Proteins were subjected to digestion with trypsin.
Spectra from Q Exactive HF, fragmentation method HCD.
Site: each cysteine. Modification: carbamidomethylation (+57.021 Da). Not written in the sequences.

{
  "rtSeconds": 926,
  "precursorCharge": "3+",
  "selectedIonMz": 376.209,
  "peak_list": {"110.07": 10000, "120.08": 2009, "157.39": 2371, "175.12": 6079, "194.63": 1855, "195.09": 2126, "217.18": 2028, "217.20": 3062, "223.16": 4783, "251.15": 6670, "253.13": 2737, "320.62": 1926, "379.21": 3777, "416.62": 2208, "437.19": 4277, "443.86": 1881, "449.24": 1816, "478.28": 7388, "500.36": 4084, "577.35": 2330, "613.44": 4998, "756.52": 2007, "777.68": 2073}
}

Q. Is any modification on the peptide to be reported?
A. No, there is none to report.

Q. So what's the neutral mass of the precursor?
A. 1125.605 Da, found by subtracting 1.00728 from the m/z and multiplying the difference by 3.

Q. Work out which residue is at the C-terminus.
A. Arginine (R).

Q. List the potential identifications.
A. GHNQLVVGFR (99%)

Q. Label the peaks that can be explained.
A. y1 175.12 | y3 379.21 | y4 478.28 | y5 577.35 | b2 195.09 | b4 437.19 | immonium H 110.07 | immonium F 120.08

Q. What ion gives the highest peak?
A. m/z 110.07 is labelled immonium H, which refers to the immonium ion of histidine.

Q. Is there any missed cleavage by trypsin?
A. No missed sites.